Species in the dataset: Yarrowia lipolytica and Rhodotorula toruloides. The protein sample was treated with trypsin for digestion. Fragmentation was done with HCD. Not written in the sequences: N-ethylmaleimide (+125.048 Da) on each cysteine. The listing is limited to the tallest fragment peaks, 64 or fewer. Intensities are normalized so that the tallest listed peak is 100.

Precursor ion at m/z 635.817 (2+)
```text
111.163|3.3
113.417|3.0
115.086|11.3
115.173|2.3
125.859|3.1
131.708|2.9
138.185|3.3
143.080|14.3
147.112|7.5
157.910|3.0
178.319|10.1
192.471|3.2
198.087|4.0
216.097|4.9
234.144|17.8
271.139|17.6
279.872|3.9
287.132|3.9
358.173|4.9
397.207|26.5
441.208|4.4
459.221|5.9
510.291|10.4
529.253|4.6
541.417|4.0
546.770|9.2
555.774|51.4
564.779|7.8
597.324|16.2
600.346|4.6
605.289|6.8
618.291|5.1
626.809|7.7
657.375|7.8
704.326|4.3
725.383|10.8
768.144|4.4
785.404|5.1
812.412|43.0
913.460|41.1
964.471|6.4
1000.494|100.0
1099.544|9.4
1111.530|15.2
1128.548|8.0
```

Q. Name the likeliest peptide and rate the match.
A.
1) AAQSTSQSIYSK (99%)

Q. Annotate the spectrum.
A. 147.11 y1 | 234.14 y2 | 397.21 y3 | 510.29 y4 | 597.32 y5 | 725.38 y6 | 812.41 y7 | 913.46 y8 | 1000.49 y9 | 1128.55 y10 | 564.78 y10++ | 143.08 b2 | 271.14 b3 | 358.17 b4 | 459.22 b5 | 1111.53 y10-NH3 | 555.77 y10-H2O++ | 441.21 b5-H2O | 115.09 a2 | 626.81 p-H2O++ | 198.09 QS-H2O internal | 216.10 QS internal | 287.13 AQS internal

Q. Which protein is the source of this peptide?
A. Nineteen complex-related protein 2-domain containing protein (FGENESH: predicted gene_11.168, A0A0K3CRN3, Rhodotorula toruloides), residues 139 to 150.

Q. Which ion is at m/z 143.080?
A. The identity of the m/z 143.080 peak is b2: the first 2 residues (AA), charge 1+.